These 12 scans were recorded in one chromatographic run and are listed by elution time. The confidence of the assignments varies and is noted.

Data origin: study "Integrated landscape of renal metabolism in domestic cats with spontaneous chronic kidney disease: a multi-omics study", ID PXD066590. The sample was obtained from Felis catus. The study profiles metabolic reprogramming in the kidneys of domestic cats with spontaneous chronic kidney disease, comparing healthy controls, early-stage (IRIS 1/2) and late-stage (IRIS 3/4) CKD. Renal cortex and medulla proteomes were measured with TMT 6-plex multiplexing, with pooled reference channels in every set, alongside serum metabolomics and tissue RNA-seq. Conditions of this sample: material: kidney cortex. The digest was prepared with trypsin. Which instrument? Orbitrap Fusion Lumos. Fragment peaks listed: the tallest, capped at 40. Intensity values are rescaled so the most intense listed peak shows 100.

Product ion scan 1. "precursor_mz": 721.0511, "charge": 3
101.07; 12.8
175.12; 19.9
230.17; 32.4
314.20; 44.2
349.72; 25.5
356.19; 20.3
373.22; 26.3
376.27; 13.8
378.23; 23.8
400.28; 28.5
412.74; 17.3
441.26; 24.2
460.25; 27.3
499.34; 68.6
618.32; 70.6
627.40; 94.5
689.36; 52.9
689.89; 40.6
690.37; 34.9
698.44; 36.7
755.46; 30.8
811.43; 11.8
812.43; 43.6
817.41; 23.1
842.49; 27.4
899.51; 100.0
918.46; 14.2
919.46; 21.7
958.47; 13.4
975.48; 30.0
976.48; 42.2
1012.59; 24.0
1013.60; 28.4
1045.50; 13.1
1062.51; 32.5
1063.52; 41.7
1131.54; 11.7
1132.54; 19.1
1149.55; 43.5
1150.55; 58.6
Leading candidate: [TMT6plex]-GLVQAGSGLSSGTQAGTSPTR
Chance of being right: 0.99
Lower-ranked matches: none found
Backbone bonds with an ion: 17 of 20
Species: Felis catus
Observed mass: 2160.131 Da
Order not fixed by the main ion series: G1-L2, G16-T17, P19-T20
Peak labels:
Q immonium	101.07
y_1	175.12
intact tag	230.17
y_3-NH3	356.19
y_3	373.22
b_2	400.28
y_4	460.25
b_3	499.34
y_6	618.32
b_4	627.40
y_7	689.36
b_5	698.44
b_6	755.46
y_8	817.41
b_7	842.49
b_8	899.51
y_9	918.46
y_10	975.48
b_9	1012.59
b_9 13C	1013.60
y_11	1062.51
y_11 13C	1063.52
y_12-H2O	1131.54
y_12	1149.55
y_12 13C	1150.55

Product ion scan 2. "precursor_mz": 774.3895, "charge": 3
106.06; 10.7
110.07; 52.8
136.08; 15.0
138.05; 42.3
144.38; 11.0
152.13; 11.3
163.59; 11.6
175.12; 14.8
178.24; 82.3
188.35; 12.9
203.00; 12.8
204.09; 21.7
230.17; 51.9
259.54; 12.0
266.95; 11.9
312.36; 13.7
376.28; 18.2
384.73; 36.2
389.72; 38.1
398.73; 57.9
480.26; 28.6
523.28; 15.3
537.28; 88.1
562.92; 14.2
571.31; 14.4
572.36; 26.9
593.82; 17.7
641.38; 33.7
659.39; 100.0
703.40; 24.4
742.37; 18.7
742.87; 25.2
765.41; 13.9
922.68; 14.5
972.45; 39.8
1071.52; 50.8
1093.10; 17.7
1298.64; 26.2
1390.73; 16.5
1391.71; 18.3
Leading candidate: [TMT6plex]-GATLSHYNIVNNSNM[Oxidation]IGDR
Chance of being right: 0.90
Lower-ranked matches: none found
Backbone bonds with an ion: 7 of 18
Species: Felis catus
Observed mass: 2320.147 Da
Order not fixed by the main ion series: G1-L4, V10-D18
Peak labels:
H immonium	110.07
Y immonium	136.08
y_1	175.12
intact tag	230.17
b_6-H2O++	389.72
b_6++	398.73
b_7++	480.26
b_8++	537.28
b_4	572.36
b_9++	593.82
b_5-H2O	641.38
b_5	659.39
y_9-CH4SO	972.45
y_10-CH4SO	1071.52
y_12-CH4SO	1298.64

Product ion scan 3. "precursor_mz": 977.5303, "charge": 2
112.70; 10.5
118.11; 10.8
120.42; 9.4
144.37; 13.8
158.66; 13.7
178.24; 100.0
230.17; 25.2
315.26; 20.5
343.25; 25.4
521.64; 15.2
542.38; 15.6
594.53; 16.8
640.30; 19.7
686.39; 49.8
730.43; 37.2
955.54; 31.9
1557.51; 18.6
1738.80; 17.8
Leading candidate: [TMT6plex]-ILDDPSEPQPGEAK[TMT6plex]
Chance of being right: 0.90
Lower-ranked matches: none found
Backbone bonds with an ion: 4 of 13
Observed mass: 1953.046 Da
Order not fixed by the main ion series: L2-D4, P5-E7, P8-Q9, P10-K14
Peak labels:
intact tag	230.17
a_1	315.26
b_1	343.25
b_4	686.39
y_5	730.43
y_7	955.54

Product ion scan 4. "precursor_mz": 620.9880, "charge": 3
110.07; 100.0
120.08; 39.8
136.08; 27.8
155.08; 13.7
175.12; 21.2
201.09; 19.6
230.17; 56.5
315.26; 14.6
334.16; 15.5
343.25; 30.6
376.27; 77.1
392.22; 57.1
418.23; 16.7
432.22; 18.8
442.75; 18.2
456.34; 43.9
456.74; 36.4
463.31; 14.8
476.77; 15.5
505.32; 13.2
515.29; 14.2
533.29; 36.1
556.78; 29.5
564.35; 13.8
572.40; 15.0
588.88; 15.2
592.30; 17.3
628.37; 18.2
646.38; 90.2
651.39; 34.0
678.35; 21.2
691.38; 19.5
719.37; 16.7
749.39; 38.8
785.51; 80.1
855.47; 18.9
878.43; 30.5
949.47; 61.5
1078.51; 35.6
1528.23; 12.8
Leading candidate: [TMT6plex]-AMTLHEAEAFVGAER
Chance of being right: 0.99
Lower-ranked matches: none found
Backbone bonds with an ion: 9 of 14
Species: Felis catus
Observed mass: 1859.942 Da
Order not fixed by the main ion series: A1-T3, F10-V11, G12-E14
Peak labels:
H immonium	110.07
F immonium	120.08
y_1	175.12
int(EA)	201.09
intact tag	230.17
b_5++	392.22
y_4	432.22
b_6++	456.74
b_3-H2O	515.29
b_3	533.29
b_8++	556.78
b_9++	592.30
b_4-H2O	628.37
b_4	646.38
y_6	678.35
y_7	749.39
y_8	878.43
y_9	949.47
y_10	1078.51

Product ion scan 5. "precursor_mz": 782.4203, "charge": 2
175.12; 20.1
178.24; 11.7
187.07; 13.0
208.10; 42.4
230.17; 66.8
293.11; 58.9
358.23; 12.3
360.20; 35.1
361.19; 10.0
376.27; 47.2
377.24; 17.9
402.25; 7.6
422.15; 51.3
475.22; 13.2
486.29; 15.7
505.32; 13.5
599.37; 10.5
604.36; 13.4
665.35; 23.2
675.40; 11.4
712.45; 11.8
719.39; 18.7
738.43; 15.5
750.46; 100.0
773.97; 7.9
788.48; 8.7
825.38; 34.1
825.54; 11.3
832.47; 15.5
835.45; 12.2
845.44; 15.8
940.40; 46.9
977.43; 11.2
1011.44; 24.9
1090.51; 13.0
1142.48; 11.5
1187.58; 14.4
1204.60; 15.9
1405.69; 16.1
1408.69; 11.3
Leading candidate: [TMT6plex]-FQVDLVSENAGR
Chance of being right: 0.90
Lower-ranked matches: none found
Backbone bonds with an ion: 5 of 11
Species: Felis catus
Observed mass: 1562.826 Da
Order not fixed by the main ion series: Q2-V3, V6-G11
Peak labels:
y_1	175.12
intact tag	230.17
b_1	377.24
b_3	604.36
b_4	719.39
b_5	832.47
y_8	845.44

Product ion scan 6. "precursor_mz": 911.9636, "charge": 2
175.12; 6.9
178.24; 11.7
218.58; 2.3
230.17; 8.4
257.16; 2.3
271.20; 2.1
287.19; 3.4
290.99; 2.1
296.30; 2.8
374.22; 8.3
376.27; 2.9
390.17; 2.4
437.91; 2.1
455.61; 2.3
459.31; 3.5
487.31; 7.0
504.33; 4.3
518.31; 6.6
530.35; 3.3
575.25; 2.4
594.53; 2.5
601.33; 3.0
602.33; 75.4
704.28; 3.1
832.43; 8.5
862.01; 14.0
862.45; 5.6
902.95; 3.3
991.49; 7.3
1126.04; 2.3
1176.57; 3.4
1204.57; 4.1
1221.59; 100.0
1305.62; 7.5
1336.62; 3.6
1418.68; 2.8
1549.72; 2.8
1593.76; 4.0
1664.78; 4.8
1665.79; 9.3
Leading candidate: [TMT6plex]-GSLDPYEGQEIMVR
Chance of being right: 0.99
Lower-ranked matches: none found
Backbone bonds with an ion: 9 of 13
Species: Felis catus
Observed mass: 1821.913 Da
Order not fixed by the main ion series: P5-Y6, G8-Q9, I11-V13
Peak labels:
y_1	175.12
intact tag	230.17
y_2-NH3	257.16
b_1	287.19
b_2	374.22
int(PYE)	390.17
a_3	459.31
b_3	487.31
y_4	518.31
int(PYEGQ)	575.25
b_4	602.33
int(PYEGQE)	704.28
y_7	832.43
b_6	862.45
parent-H2O++	902.95
b_7	991.49
b_9	1176.57
y_10-NH3	1204.57
y_10	1221.59
b_10	1305.62
y_11	1336.62

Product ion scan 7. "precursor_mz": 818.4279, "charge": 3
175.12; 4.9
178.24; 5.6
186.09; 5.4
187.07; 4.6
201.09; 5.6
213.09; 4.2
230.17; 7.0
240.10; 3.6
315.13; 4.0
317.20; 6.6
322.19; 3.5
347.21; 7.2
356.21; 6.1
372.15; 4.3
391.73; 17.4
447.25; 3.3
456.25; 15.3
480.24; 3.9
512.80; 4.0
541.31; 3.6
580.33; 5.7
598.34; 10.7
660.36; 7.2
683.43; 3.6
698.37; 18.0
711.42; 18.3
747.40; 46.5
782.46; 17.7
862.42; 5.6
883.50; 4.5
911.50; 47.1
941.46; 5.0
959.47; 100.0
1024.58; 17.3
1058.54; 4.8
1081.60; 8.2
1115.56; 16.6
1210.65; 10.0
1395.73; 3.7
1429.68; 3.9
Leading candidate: [TMT6plex]-SPPSLAELGEQGVPDSPTVTSR
Chance of being right: 0.99
Lower-ranked matches: none found
Backbone bonds with an ion: 15 of 21
Species: Felis catus
Observed mass: 2452.262 Da
Order not fixed by the main ion series: P2-S4, P17-S21
Peak labels:
y_1	175.12
int(QG)	186.09
int(GE)	187.07
int(AE)	201.09
int(PD)	213.09
intact tag	230.17
int(GEQ)	315.13
b_1	317.20
int(GEQG)	372.15
y_9++	480.24
b_4-H2O	580.33
b_4	598.34
y_6	660.36
a_5	683.43
b_5	711.42
y_7	747.40
b_6	782.46
y_8	862.42
a_7	883.50
b_7	911.50
y_9-H2O	941.46
y_9	959.47
b_8	1024.58
y_10	1058.54
b_9	1081.60
y_11	1115.56
b_10	1210.65
b_12	1395.73
y_14	1429.68

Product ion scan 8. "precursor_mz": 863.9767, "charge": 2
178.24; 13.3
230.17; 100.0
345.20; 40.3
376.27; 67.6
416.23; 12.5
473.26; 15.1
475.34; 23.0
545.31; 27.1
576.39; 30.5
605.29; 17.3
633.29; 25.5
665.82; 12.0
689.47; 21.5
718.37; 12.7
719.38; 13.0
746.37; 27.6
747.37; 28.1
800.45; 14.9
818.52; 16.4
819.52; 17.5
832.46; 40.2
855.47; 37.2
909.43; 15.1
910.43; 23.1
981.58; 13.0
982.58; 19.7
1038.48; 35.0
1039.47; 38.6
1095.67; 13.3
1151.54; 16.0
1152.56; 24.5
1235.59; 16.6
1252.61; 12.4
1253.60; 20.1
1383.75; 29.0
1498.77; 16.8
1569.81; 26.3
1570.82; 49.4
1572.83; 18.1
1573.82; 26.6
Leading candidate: [TMT6plex]-DAGC[Carbamidomethyl]LYELTVK[TMT6plex]
Chance of being right: 0.99
Lower-ranked matches: none found
Backbone bonds with an ion: 10 of 10
Species: Felis catus
Observed mass: 1725.939 Da
Order not fixed by the main ion series: none
Peak labels:
intact tag	230.17
b_1	345.20
y_1	376.27
b_2	416.23
b_3	473.26
y_2	475.34
y_3	576.39
a_4	605.29
b_4	633.29
y_4	689.47
a_5	718.37
b_5	746.37
y_5	818.52
b_6	909.43
y_6	981.58
b_7	1038.48
b_7 13C	1039.47
b_9	1252.61

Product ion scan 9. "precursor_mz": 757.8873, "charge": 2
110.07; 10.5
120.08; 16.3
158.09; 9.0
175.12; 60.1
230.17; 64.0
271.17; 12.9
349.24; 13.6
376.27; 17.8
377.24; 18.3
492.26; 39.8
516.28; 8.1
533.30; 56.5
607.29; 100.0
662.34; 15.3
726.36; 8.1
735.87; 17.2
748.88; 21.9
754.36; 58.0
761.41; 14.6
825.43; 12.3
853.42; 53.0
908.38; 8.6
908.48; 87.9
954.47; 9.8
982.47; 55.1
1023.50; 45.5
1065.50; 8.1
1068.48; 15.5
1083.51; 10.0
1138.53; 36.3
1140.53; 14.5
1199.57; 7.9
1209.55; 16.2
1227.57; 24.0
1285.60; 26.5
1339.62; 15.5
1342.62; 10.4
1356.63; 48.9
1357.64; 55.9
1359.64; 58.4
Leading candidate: [TMT6plex]-FDDFVETGSIR
Chance of being right: 0.99
Lower-ranked matches: none found
Backbone bonds with an ion: 10 of 10
Species: Felis catus
Observed mass: 1513.760 Da
Order not fixed by the main ion series: none
Peak labels:
F immonium	120.08
y_1-NH3	158.09
y_1	175.12
intact tag	230.17
y_2-NH3	271.17
a_1	349.24
b_1	377.24
b_2	492.26
y_5-NH3	516.28
y_5	533.30
b_3	607.29
a_4	726.36
parent-H2O++	748.88
b_4	754.36
y_7	761.41
a_5	825.43
b_5	853.42
y_8	908.48
a_6	954.47
b_6	982.47
y_9	1023.50
b_7-H2O	1065.50
b_7	1083.51
y_10	1138.53
b_8	1140.53
a_9	1199.57
b_9-H2O	1209.55
b_9	1227.57

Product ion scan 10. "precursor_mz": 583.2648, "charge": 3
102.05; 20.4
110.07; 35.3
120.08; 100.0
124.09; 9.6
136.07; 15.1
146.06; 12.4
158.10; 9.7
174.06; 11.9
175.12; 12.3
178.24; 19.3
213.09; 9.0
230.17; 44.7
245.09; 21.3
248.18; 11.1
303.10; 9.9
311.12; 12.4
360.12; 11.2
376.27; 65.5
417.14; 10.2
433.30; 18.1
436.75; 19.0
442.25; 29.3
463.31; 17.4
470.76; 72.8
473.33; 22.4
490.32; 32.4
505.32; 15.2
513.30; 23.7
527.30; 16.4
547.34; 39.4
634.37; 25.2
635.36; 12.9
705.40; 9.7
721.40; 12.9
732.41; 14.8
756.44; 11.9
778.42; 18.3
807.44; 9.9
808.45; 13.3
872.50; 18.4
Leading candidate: [Acetyl]-MEGGFGSDFGSSGGGK[TMT6plex]
Chance of being right: 0.99
Lower-ranked matches: none found
Backbone bonds with an ion: 11 of 15
Species: Felis catus
Observed mass: 1746.773 Da
Order not fixed by the main ion series: F5-F9
Peak labels:
E immonium	102.05
F immonium	120.08
a_1	146.06
b_1	174.06
intact tag	230.17
b_2	303.10
b_3	360.12
y_1	376.27
b_4	417.14
y_2	433.30
y_3	490.32
y_4	547.34
y_5	634.37
y_6	721.40
y_7	778.42

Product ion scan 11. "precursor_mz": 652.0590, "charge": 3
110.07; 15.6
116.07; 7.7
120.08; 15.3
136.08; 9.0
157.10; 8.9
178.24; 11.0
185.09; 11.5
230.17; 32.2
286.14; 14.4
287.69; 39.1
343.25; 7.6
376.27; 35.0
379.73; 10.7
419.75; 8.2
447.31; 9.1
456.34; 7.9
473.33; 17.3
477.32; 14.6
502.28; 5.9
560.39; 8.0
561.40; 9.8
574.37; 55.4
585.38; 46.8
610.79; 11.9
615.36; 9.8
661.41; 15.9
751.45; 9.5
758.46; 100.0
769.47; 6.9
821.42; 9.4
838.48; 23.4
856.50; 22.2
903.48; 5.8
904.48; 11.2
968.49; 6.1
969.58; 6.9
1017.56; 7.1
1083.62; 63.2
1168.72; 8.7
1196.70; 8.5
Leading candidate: [TMT6plex]-LLEPSSLGGIPSPTK[TMT6plex]
Chance of being right: 0.99
Lower-ranked matches: none found
Backbone bonds with an ion: 12 of 14
Species: Felis catus
Observed mass: 1953.155 Da
Order not fixed by the main ion series: P4-S5
Peak labels:
int(PS-CO)	157.10
int(PS)	185.09
intact tag	230.17
int(SPT)	286.14
y_3++	287.69
b_1	343.25
y_1	376.27
y_5++	379.73
b_2	456.34
y_2	477.32
y_3	574.37
b_3	585.38
y_4	661.41
b_5-H2O	751.45
y_5	758.46
b_5	769.47
b_6-H2O	838.48
b_6	856.50
b_7	969.58
b_9	1083.62
a_10	1168.72
b_10	1196.70

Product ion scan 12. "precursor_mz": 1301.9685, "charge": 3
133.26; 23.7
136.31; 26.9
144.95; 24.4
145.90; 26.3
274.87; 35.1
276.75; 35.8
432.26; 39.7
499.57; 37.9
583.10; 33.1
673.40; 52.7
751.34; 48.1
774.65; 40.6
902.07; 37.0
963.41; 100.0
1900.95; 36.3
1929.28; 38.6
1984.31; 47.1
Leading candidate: [TMT6plex]-TTIQGEEITAPIC[Carbamidomethyl]ISPTGFHC[Carbamidomethyl]LVWPDGEMSTAR
Chance of being right: 0.60
Lower-ranked matches: none found
Observed mass: 3902.884 Da
Peak labels:
b_2	432.26
b_4	673.40
y_7	751.34
y_9	963.41